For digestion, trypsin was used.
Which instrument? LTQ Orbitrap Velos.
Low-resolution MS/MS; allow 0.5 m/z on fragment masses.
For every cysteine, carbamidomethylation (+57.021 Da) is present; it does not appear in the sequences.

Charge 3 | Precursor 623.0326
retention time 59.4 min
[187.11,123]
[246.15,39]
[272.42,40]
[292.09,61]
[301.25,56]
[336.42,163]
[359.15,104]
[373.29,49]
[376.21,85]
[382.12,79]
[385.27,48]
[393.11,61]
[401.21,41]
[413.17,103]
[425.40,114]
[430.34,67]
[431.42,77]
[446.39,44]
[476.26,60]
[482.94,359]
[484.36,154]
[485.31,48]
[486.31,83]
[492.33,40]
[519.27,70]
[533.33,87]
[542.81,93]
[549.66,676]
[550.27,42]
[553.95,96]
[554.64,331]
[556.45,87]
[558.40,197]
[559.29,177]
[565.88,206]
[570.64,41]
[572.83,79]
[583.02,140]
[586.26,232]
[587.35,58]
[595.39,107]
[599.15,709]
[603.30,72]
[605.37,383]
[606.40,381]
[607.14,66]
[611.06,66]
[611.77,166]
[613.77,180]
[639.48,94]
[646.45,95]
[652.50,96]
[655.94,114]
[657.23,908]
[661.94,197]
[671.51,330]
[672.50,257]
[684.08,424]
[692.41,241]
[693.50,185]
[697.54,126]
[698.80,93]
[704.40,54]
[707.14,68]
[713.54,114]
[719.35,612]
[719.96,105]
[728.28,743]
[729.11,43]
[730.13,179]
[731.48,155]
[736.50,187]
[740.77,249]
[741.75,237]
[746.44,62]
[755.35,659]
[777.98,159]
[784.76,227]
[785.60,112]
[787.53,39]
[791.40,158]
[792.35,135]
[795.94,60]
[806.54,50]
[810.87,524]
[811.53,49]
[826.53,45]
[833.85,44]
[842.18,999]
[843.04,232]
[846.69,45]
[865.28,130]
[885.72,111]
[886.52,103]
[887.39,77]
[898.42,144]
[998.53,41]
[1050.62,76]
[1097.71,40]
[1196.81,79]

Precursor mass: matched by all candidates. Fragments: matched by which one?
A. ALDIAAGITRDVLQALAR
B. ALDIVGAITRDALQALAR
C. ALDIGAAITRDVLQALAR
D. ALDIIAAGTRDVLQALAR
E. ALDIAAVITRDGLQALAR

Answer: A
Ion matches (b and y): 25 for A, 17 for B, 22 for C, 22 for D and 23 for E.

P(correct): 99%
Matched peaks: y2 = 246.15; y6 2+ = 336.42; y3 = 359.15; b4 = 413.17; y4 = 430.34; b10-H2O 2+ = 482.94; b5 = 484.36; b5 isotope = 485.31; b11 2+ = 549.66; y5 = 558.40; b12 2+ = 599.15; b13-H2O 2+ = 646.45; y12 2+ = 657.23; y6 = 671.51; y13 2+ = 692.41; b14 2+ = 719.35; y14 2+ = 728.28; b15 2+ = 755.35; y15 2+ = 784.76; b16 2+ = 811.53; b9 = 826.53; y16 2+ = 842.18; y8 = 885.72; y17 2+ = 898.42; b11 = 1097.71; b12 = 1196.81